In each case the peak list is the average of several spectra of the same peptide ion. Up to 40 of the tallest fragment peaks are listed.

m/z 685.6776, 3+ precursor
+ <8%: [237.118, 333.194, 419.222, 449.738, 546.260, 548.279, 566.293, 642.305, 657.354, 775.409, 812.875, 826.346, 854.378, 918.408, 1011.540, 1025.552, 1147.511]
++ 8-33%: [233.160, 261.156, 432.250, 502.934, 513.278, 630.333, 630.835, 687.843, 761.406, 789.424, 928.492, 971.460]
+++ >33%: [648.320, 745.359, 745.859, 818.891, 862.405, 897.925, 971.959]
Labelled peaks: y4 432.250, y6 648.320, y7 761.406, y8++ 449.738, y9 1011.540, y11++ 630.333, y12++ 687.843, y13++ 745.359, y14++ 818.891, y15++ 862.405, y16++ 897.925, y17++ 971.460, b2 261.156, b4 419.222, b5 566.293, b5-H2O 548.279, b13-H2O++ 745.859, a2 233.160, y11++ isotope 630.835, y17++ isotope 971.959
Possible identities:
- IFASFN[Deamidated]DTFIHITDLSGR 99%
Mods: deamidation on N6 | Calculated monoisotopic mass: 2054.0109 Da | Explained intensity: 82%

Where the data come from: The material is from Zea mays. Acquired with CID fragmentation.